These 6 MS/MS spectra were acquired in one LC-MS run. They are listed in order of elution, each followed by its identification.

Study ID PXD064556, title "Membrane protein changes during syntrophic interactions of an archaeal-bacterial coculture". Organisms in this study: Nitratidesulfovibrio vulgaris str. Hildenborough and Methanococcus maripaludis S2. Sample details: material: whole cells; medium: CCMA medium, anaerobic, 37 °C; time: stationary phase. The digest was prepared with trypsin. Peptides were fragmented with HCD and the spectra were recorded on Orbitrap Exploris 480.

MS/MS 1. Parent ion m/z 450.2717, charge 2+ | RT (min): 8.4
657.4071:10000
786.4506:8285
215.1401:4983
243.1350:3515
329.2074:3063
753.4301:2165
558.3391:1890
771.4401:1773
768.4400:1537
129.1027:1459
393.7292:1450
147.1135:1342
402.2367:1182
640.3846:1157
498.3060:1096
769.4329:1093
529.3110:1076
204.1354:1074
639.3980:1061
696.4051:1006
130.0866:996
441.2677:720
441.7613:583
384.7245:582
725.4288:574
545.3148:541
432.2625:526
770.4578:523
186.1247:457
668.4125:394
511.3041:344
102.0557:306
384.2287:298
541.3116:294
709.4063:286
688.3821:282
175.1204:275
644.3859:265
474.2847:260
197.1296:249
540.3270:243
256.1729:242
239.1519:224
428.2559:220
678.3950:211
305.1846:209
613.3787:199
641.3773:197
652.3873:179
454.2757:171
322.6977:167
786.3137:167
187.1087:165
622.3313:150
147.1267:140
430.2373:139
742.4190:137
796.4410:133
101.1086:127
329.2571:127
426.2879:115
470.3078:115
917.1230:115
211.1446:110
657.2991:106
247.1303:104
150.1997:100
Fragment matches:
| m/z | ion |
|---|---|
| 147.1135 | y1 +K |
| 204.1354 | y2 +G |
| 305.1846 | y3 +T |
| 402.2367 | y4 +P |
| 558.3391 | y5 +R |
| 657.4071 | y6 +V |
| 329.2074 | y6++ |
| 786.4506 | y7 +E |
| 393.7292 | y7++ |
| 243.1350 | b2 +LE |
| 498.3060 | b4 +VR |
| 696.4051 | b6 +PT |
| 753.4301 | b7 +G |
| 129.1027 | y1-H2O |
| 130.0866 | y1-NH3 |
| 186.1247 | y2-H2O |
| 187.1087 | y2-NH3 |
| 384.2287 | y4-H2O |
| 540.3270 | y5-H2O |
| 541.3116 | y5-NH3 |
| 639.3980 | y6-H2O |
| 640.3846 | y6-NH3 |
| 768.4400 | y7-H2O |
| 384.7245 | y7-H2O++ |
| 678.3950 | b6-H2O |
| 215.1401 | a2 |
| 470.3078 | a4 |
| 668.4125 | a6 |
| 725.4288 | a7 |
| 441.2677 | precursor-H2O++ |
| 441.7613 | precursor-NH3++ |
| 101.1086 | imm K |
| 102.0557 | imm E |
First choice: LEVRPTGK, probability 99%
Modified residues: none
Formula: C39H70N12O12
Stretches of unproven order: none

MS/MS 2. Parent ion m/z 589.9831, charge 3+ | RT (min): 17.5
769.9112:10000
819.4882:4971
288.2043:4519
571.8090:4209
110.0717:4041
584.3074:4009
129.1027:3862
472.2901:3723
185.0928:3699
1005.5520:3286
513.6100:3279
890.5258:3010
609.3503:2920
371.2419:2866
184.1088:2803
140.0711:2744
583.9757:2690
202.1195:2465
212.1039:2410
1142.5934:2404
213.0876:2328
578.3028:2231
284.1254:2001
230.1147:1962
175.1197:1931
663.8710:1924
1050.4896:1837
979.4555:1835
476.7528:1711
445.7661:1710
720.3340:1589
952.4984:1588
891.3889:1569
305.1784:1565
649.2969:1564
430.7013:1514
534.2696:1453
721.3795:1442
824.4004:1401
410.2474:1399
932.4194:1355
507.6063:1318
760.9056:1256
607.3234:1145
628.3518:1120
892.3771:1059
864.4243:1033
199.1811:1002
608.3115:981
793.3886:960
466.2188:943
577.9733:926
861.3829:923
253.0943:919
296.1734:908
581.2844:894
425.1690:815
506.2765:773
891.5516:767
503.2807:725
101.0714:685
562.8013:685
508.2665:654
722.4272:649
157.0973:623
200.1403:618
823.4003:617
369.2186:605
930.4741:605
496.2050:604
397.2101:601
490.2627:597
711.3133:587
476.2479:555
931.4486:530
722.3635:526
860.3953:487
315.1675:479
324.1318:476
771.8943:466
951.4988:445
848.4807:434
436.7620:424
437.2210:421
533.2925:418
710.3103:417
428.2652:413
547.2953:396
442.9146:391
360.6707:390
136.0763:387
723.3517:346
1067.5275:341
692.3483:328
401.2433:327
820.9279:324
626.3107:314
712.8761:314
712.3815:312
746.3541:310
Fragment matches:
| m/z | ion |
|---|---|
| 175.1197 | y1 +R |
| 371.2419 | y3 +PV |
| 472.2901 | y4 +T |
| 609.3503 | y5 +H |
| 305.1784 | y5++ |
| 722.4272 | y6 +L |
| 819.4882 | y7 +P |
| 410.2474 | y7++ |
| 890.5258 | y8 +A |
| 445.7661 | y8++ |
| 1005.5520 | y9 +D |
| 503.2807 | y9++ |
| 571.8090 | y10++ +H |
| 628.3518 | y11++ +L |
| 663.8710 | y12++ +A |
| 721.3795 | y13++ +D |
| 769.9112 | y14++ +P |
| 513.6100 | y14+++ |
| 547.2953 | y15+++ +T |
| 230.1147 | b2 +QT |
| 296.1734 | y5-H2O++ |
| 401.2433 | y7-H2O++ |
| 436.7620 | y8-H2O++ |
| 562.8013 | y10-H2O++ |
| 712.3815 | y13-H2O++ |
| 712.8761 | y13-NH3++ |
| 760.9056 | y14-H2O++ |
| 212.1039 | b2-H2O |
| 213.0876 | b2-NH3 |
| 425.1690 | b4-NH3 |
| 496.2050 | b5-NH3 |
| 608.3115 | b6-H2O |
| 746.3541 | b7-NH3 |
| 860.3953 | b8-H2O |
| 861.3829 | b8-NH3 |
| 430.7013 | b8-H2O++ |
| 932.4194 | b9-NH3 |
| 466.2188 | b9-H2O++ |
| 101.0714 | a1 |
| 202.1195 | a2 |
| 583.9757 | precursor-H2O+++ |
| 584.3074 | precursor-NH3+++ |
| 253.0943 | HD internal |
| 284.1254 | PDA internal |
| 324.1318 | HDA internal |
| 397.2101 | PDAL internal |
| 534.2696 | PDALH internal |
| 649.2969 | PDALHD internal |
| 110.0717 | imm H |
First choice: QTPDALHDAPLHTPVR, probability 99%
Modified residues: none
Formula: C77H122N24O24
Stretches of unproven order: P14-V15

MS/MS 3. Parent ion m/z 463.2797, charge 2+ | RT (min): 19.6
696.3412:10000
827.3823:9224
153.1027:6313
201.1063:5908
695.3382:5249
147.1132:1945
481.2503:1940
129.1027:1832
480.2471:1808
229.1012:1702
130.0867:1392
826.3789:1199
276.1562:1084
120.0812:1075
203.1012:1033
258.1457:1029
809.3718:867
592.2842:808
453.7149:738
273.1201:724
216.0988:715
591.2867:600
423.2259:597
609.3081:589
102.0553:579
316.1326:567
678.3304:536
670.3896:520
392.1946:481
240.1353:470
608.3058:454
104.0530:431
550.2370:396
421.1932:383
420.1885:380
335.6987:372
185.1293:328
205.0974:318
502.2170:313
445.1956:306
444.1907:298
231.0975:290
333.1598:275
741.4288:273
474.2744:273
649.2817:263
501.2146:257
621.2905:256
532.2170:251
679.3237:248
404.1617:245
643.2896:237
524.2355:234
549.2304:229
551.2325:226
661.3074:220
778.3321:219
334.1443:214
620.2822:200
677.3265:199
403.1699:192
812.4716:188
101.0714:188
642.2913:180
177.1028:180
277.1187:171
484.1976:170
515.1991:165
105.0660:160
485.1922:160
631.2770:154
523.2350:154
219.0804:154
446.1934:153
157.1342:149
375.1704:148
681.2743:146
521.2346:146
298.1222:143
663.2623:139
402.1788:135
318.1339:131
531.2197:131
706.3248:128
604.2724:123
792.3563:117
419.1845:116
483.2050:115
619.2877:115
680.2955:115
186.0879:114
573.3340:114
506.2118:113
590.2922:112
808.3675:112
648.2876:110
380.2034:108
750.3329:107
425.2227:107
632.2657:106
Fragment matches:
| m/z | ion |
|---|---|
| 474.2744 | y4 |
| 573.3340 | y5 +V |
| 670.3896 | y6 +P |
| 335.6987 | y6++ |
| 741.4288 | y7 +A |
| 812.4716 | y8 +A |
| 185.1293 | b2 +IA |
| 157.1342 | a2 |
| 102.0553 | imm E |
First choice: IAAPVGELR, probability 90%
Modified residues: none
Formula: C41H72N12O12
Stretches of unproven order: G6-R9

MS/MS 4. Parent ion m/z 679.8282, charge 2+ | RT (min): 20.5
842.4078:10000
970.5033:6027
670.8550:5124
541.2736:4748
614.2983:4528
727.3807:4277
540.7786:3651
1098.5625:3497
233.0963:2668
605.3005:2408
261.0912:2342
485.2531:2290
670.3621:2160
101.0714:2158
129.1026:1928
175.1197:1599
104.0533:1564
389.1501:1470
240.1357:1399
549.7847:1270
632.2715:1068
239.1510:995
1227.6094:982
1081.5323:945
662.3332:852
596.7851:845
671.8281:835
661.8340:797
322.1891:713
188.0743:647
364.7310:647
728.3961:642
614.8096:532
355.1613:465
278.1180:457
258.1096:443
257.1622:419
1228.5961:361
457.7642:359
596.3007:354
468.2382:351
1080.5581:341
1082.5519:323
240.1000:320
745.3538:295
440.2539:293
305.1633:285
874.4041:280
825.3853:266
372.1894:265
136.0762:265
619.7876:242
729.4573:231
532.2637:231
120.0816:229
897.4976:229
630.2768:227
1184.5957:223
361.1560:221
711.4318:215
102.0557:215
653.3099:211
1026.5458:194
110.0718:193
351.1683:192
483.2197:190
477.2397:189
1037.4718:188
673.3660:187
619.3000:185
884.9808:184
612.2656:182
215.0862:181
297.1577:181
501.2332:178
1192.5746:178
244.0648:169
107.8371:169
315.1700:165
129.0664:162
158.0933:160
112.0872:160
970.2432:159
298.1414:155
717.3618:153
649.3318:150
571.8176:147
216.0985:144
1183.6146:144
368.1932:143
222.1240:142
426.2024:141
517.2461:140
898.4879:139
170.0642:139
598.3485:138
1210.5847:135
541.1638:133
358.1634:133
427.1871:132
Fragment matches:
| m/z | ion |
|---|---|
| 175.1197 | y1 +R |
| 322.1891 | y2 +F |
| 485.2531 | y3 +Y |
| 614.2983 | y4 +E |
| 727.3807 | y5 +I |
| 842.4078 | y6 +D |
| 970.5033 | y7 +K |
| 1098.5625 | y8 +Q |
| 549.7847 | y8++ |
| 1227.6094 | y9 +E |
| 261.0912 | b2 +ME |
| 389.1501 | b3 +Q |
| 517.2461 | b4 +K |
| 632.2715 | b5 +D |
| 745.3538 | b6 +I |
| 874.4041 | b7 +E |
| 1037.4718 | b8 +Y |
| 158.0933 | y1-NH3 |
| 305.1633 | y2-NH3 |
| 825.3853 | y6-NH3 |
| 477.2397 | y7-NH3++ |
| 1080.5581 | y8-H2O |
| 1081.5323 | y8-NH3 |
| 540.7786 | y8-H2O++ |
| 541.2736 | y8-NH3++ |
| 1210.5847 | y9-NH3 |
| 605.3005 | y9-H2O++ |
| 233.0963 | a2 |
| 361.1560 | a3 |
| 717.3618 | a6 |
| 240.1000 | EQ-H2O internal |
| 257.1622 | QK internal |
| 258.1096 | EQ internal |
| 358.1634 | DIE internal |
| 372.1894 | QKD internal |
| 501.2332 | EQKD internal |
| 101.0714 | imm Q |
| 102.0557 | imm E |
| 104.0533 | imm M |
| 112.0872 | imm R-NH3 |
| 120.0816 | imm F |
| 136.0762 | imm Y |
First choice: MEQKDIEYFR, probability 99%
Modified residues: none
Formula: C60H91N15O19S
Stretches of unproven order: none

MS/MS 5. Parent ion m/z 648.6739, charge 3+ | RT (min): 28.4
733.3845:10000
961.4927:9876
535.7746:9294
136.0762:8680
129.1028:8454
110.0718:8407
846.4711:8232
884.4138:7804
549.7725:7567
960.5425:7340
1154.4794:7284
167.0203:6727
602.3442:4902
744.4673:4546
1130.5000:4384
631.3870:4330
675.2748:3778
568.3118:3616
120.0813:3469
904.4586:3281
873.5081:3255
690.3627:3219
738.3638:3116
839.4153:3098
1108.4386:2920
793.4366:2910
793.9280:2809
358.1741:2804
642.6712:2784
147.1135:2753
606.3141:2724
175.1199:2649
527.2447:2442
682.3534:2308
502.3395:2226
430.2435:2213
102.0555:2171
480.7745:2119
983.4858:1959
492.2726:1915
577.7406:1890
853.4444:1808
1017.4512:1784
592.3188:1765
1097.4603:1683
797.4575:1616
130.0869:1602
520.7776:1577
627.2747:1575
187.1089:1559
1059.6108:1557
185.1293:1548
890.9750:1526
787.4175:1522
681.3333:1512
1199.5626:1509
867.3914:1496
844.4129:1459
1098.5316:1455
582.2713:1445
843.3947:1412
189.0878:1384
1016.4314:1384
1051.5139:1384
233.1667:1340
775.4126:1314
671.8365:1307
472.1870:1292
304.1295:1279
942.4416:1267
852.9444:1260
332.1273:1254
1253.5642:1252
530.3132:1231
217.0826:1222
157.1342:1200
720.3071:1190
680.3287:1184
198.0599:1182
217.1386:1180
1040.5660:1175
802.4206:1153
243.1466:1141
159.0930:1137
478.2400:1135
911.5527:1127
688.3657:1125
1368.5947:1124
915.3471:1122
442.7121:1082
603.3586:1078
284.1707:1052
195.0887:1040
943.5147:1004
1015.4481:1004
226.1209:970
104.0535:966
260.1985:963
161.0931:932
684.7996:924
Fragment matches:
| m/z | ion |
|---|---|
| 175.1199 | y1 +R |
| 602.3442 | y4 +WQL |
| 733.3845 | y5 +M |
| 846.4711 | y6 +L |
| 492.2726 | y7++ +H |
| 520.7776 | y8++ +G |
| 890.9750 | y15++ |
| 478.2400 | b4 |
| 775.4126 | b7 +PSL |
| 904.4586 | b8 +E |
| 1098.5316 | b10 +GH |
| 549.7725 | b10++ |
| 606.3141 | b11++ +L |
| 671.8365 | b12++ +M |
| 304.1295 | b3-H2O |
| 642.6712 | precursor-H2O+++ |
| 102.0555 | imm E |
| 104.0535 | imm M |
| 110.0718 | imm H |
| 136.0762 | imm Y |
| 159.0930 | imm W |
First choice: YSARPSLEGHLMWQLR, probability 99%
Modified residues: none
Formula: C87H134N26O23S
Stretches of unproven order: S2-R4, P5-L7, W13-L15
Likely interfering peptide: KNDPLNSDVSEIENKLK [z=3] - y1 147.1135, b2 243.1466, y2 260.1985, b3 358.1741, y4 502.3395, b5 568.3118, b6 682.3534, y6 744.4673, y7 873.5081, b8 884.4138, y8 960.5425, b9 983.4858, y9 1059.6108, b11 1199.5626

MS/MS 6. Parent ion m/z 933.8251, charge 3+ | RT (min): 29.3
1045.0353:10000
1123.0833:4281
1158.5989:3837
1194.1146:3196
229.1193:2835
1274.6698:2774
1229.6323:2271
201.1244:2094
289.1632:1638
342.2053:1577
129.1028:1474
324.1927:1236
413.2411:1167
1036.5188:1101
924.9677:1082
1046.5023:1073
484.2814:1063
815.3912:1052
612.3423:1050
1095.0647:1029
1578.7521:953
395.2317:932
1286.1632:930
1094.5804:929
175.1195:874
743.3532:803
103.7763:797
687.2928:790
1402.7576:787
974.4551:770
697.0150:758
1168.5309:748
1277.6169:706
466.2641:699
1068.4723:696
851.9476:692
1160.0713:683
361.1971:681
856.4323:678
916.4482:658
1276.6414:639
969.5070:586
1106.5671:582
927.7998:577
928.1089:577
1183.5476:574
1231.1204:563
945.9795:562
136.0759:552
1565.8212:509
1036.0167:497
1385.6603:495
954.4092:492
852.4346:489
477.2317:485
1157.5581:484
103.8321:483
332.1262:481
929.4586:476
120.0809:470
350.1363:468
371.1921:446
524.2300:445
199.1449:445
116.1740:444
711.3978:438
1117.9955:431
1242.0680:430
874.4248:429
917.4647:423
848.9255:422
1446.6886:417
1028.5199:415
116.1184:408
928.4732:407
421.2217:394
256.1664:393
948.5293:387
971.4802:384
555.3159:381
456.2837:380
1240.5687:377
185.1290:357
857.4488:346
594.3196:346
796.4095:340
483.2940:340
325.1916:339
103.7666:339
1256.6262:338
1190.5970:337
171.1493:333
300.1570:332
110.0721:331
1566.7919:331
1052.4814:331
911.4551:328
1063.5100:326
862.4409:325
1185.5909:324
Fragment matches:
| m/z | ion |
|---|---|
| 175.1195 | y1 +R |
| 289.1632 | y3 +GG |
| 743.3532 | y7 |
| 856.4323 | y8 +L |
| 969.5070 | y9 +L |
| 1106.5671 | y10 +H |
| 1274.6698 | y12 +PA |
| 1402.7576 | y13 +K |
| 1565.8212 | y14 +Y |
| 851.9476 | y15++ +H |
| 917.4647 | y16++ +M |
| 945.9795 | y17++ +G |
| 1045.0353 | y19++ +PT |
| 1094.5804 | y20++ +V |
| 1123.0833 | y21++ +G |
| 1158.5989 | y22++ +A |
| 1194.1146 | y23++ +A |
| 1229.6323 | y24++ +A |
| 1286.1632 | y25++ +L |
| 229.1193 | b2 +EV |
| 342.2053 | b3 +L |
| 413.2411 | b4 +A |
| 484.2814 | b5 +A |
| 555.3159 | b6 +A |
| 612.3423 | b7 +G |
| 711.3978 | b8 +V |
| 1036.0167 | y19-H2O++ |
| 1036.5188 | y19-NH3++ |
| 1185.5909 | y23-NH3++ |
| 324.1927 | b3-H2O |
| 395.2317 | b4-H2O |
| 466.2641 | b5-H2O |
| 594.3196 | b7-H2O |
| 948.5293 | b11-H2O |
| 201.1244 | a2 |
| 456.2837 | a5 |
| 927.7998 | precursor-H2O+++ |
| 185.1290 | LA internal |
| 256.1664 | LAA internal |
| 524.2300 | PTGMH internal |
| 687.2928 | PTGMHY internal |
| 110.0721 | imm H |
| 120.0809 | imm F |
| 136.0759 | imm Y |
First choice: EVLAAAGVPTGMHYKPAHLLSFYGGGR, probability 99%
Modified residues: none
Formula: C128H195N35O34S
Stretches of unproven order: E1-V2, P9-T10, P16-A17, S21-G24